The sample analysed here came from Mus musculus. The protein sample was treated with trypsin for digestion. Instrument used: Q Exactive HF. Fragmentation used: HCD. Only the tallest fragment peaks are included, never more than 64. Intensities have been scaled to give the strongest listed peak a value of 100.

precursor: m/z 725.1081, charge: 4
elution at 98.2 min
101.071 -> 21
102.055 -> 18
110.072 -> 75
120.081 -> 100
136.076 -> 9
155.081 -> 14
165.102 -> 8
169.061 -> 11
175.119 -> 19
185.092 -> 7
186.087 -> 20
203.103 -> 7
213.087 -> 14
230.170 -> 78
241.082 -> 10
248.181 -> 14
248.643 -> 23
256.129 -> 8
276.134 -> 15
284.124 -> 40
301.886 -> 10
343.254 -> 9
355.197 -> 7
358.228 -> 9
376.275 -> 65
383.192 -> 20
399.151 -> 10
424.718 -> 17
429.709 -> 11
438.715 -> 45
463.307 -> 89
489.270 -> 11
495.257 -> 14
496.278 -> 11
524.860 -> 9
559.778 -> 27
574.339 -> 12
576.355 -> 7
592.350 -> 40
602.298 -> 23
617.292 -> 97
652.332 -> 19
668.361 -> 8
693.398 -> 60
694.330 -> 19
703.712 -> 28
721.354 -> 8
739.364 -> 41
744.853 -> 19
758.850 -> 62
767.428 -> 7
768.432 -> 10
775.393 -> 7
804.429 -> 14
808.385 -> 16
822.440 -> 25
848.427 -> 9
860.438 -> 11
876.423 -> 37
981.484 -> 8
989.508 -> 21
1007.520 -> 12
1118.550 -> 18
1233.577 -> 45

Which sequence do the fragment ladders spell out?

The precursor's neutral mass is 2896.403 Da, given m/z 725.1081 and charge 4+.

Start at 19.018 (water plus a proton) and follow the y series from the C-terminus:
y1 376.275: +357.257 = K(+229.16)
y2 463.307: +87.032 = S
y3 592.350: +129.043 = E
y4 693.398: +101.048 = T
y5 822.440: +129.042 = E
y7 1007.520: +185.080 = tentatively A + N, or G + Q, order unknown
The last y ion falls 1889.89 short of MH+, which corresponds to a gap that this step does not resolve

The b-ion series, read from the N-terminus, with a start of 1.007 (one proton):
b1 358.228: +357.221 = Q with the terminal +229.16
b2 489.270: +131.042 = M
b3 652.332: +163.062 = Y
b4 739.364: +87.032 = S
b5 876.423: +137.059 = H
b6 989.508: +113.085 = L/I
b7 1118.550: +129.042 = E
b8 1233.577: +115.027 = D

From b 1233.577, y 1007.520 and the neutral mass: 657.32 = a gap that this step does not resolve

These steps get as far as (tmt)-QMYSHLED<657.32><185.080>ETESK(tmt), leaving the gaps open. Each L may be isoleucine.

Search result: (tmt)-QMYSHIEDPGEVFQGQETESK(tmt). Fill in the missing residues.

Gap 657.32 -> PGEVFQ (657.312)
Gap 185.080 -> GQ (185.080)
Calculated mass 2896.395 Da; observed 2896.403 Da.

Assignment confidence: almost certain, 99%
Matched peaks: 101.071 = imm Q | 102.055 = imm E | 110.072 = imm H | 120.081 = imm F | 136.076 = imm Y | 155.081 = PG internal | 185.092 = DP-CO internal | 186.087 = QG internal | 213.087 = DP internal | 230.170 = whole tag | 276.134 = FQ internal | 284.124 = PGE internal | 358.228 = b1 | 376.275 = y1 | 383.192 = PGEV internal | 399.151 = EDPG internal | 429.709 = b5-H2O 2+ | 438.715 = b5 2+ | 463.307 = y2 | 489.270 = b2 | 495.257 = b6 2+ | 559.778 = b7 2+ | 574.339 = y3-H2O | 592.350 = y3 | 617.292 = b8 2+ | 652.332 = b3 | 693.398 = y4 | 694.330 = b10 2+ | 721.354 = b4-H2O | 739.364 = b4 | 758.850 = b11 2+ | 775.393 = y12-H2O 2+ | 804.429 = y5-H2O | 808.385 = b12 2+ | 822.440 = y5 | 848.427 = a5 | 876.423 = b5 | 989.508 = b6 | 1007.520 = y7 | 1118.550 = b7 | 1233.577 = b8